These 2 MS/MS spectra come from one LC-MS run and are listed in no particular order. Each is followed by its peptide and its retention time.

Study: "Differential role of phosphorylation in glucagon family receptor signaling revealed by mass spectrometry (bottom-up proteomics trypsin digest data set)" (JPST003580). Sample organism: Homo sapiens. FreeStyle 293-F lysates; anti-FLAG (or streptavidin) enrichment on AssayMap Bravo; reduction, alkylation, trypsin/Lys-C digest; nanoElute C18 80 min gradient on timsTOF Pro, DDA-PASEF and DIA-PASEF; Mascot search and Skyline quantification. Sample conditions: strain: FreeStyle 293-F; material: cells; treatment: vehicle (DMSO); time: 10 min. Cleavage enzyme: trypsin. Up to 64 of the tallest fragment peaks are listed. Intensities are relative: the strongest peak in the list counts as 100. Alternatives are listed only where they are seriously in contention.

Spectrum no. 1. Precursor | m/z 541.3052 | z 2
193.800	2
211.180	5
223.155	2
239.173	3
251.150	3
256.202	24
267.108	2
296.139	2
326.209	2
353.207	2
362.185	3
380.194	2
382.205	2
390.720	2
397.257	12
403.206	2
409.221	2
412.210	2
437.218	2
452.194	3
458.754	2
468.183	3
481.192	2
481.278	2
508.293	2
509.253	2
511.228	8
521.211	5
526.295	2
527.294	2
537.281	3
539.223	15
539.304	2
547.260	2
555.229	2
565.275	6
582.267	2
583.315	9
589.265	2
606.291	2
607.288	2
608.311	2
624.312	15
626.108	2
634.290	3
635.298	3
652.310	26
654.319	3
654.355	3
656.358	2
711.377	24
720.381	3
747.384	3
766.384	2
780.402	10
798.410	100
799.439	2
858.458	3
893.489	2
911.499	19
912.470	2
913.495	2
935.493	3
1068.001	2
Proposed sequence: (cam)-LLQADSHIK (confidence 0.85)
Peaks accounted for: 223.155 = internal-HI-CO, 251.150 = internal-HI, 256.202 = a2, 397.257 = y3, 780.402 = y7-H2O, 798.410 = y7, 893.489 = y8-H2O, 911.499 = y8, 935.493 = b8
tR = 24.5 min

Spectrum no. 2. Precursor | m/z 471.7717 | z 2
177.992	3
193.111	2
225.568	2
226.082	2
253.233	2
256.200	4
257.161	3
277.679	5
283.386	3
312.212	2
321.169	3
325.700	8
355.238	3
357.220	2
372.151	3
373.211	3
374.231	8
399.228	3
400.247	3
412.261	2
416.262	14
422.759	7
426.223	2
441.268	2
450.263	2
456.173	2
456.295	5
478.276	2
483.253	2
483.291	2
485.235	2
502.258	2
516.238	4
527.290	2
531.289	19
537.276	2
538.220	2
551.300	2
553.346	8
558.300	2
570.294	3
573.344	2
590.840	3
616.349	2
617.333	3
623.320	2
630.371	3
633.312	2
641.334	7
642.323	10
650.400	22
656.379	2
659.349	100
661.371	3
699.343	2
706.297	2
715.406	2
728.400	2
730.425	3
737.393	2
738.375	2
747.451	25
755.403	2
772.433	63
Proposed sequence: (cam)-LLQDQLR (confidence 0.85)
Peaks accounted for: 256.200 = a2, 321.169 = y5-H2O 2+, 372.151 = internal-QDQ, 412.261 = b3, 416.262 = y3, 485.235 = internal-LQDQ, 527.290 = b4, 531.289 = y4, 641.334 = y5-H2O, 642.323 = y5-NH3, 659.349 = y5, 755.403 = y6-NH3, 772.433 = y6
tR = 29.3 min